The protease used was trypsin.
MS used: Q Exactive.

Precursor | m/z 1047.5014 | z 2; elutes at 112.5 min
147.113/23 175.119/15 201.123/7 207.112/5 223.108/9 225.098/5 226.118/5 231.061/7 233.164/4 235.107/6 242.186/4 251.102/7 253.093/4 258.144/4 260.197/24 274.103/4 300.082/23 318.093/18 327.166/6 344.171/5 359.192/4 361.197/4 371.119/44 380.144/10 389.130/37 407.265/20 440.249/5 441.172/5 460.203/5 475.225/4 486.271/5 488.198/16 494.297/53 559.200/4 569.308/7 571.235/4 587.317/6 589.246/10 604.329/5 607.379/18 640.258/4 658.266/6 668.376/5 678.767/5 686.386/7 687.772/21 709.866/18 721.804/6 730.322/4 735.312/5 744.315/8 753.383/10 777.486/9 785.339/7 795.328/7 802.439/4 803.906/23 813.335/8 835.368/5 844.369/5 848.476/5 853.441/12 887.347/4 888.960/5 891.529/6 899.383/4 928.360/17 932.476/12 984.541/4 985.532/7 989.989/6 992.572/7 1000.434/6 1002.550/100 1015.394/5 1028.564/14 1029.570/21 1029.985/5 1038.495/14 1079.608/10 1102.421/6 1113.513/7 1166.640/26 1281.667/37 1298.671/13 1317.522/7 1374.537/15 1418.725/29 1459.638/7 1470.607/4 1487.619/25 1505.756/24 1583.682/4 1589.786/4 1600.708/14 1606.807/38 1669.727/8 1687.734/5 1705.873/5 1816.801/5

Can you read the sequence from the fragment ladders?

Precursor (2+) at m/z 1047.5014: neutral mass 2092.988 Da.

y ladder as read from the C-terminus, with water plus a proton (19.018) as the base:
y1 147.113: +128.095 = K
y2 260.197: +113.084 = L/I
y3 407.265: +147.068 = F
y4 494.297: +87.032 = S
y5 607.379: +113.082 = L/I
y7 777.486: +170.107 = a gap (could be A + V, or G + L/I, in either order)
y8 891.529: +114.043 = N
y9 992.572: +101.043 = T
y10 1079.608: +87.036 = S
y11 1166.640: +87.032 = S
y12 1281.667: +115.027 = D
y13 1418.725: +137.058 = H
y14 1505.756: +87.031 = S
y15 1606.807: +101.051 = T
y16 1705.873: +99.066 = V
MH+ - last y ion: 388.12 = an unread stretch

In the b series, reading runs from the N-terminus and begins at a proton (1.007):
b2 231.061: +230.054 = perhaps D + D
b3 318.093: +87.032 = S
b4 389.130: +71.037 = A
b5 488.198: +99.068 = V
b6 589.246: +101.048 = T
b8 813.335: +224.089 = a gap (could be H + S, in either order)
b9 928.360: +115.025 = D
b10 1015.394: +87.034 = S
b11 1102.421: +87.027 = S
b13 1317.522: +215.101 = a gap (could be N + T, or Q + S, in either order)
b14 1374.537: +57.015 = G
b15 1487.619: +113.082 = L/I
b16 1600.708: +113.089 = L/I
b17 1687.734: +87.026 = S
Last b ion to MH+ minus water: 388.25 = an unread stretch

Together the steps give (230.054 Da)SAVTSHDSSTNGLLSFLK, with each open stretch written as its mass. I and L are not distinguished.

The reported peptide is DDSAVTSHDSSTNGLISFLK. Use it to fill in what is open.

DD accounts for the 230.054 gap (calc. 230.054).
Calculated mass 2092.991 Da; observed 2092.988 Da.

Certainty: confident
Peak annotations:
y1: 147.11
int(VT): 201.12
int(SF-CO): 207.11
int(SH): 225.10
b2: 231.06
int(SF): 235.11
y2-H2O: 242.19
int(HD): 253.09
int(SAV): 258.14
y2: 260.20
int(DSA): 274.10
b3-H2O: 300.08
b3: 318.09
int(SAVT): 359.19
b4-H2O: 371.12
b4: 389.13
y3: 407.27
int(TSHD): 441.17
a5: 460.20
b5: 488.20
y4: 494.30
b6-H2O: 571.24
b6: 589.25
y5: 607.38
b7-H2O: 658.27
b14-H2O++: 678.77
b14++: 687.77
y13++: 709.87
b15-H2O++: 735.31
b15++: 744.32
y14++: 753.38
y7: 777.49
a8: 785.34
b8-H2O: 795.33
y15++: 803.91
b8: 813.34
b17-H2O++: 835.37
b17++: 844.37
y16++: 853.44
y17++: 888.96
y8: 891.53
b9: 928.36
y18++: 932.48
y19++: 989.99
y9: 992.57
b10: 1015.39
p-H2O++: 1038.50
y10: 1079.61
b11: 1102.42
y11: 1166.64
y12: 1281.67
b13: 1317.52
b14: 1374.54
y13: 1418.73
b15-NH3: 1470.61
b15: 1487.62
y14: 1505.76
b16-NH3: 1583.68
y15-NH3: 1589.79
b16: 1600.71
y15: 1606.81
b17-H2O: 1669.73
b17: 1687.73
y16: 1705.87
b18-H2O: 1816.80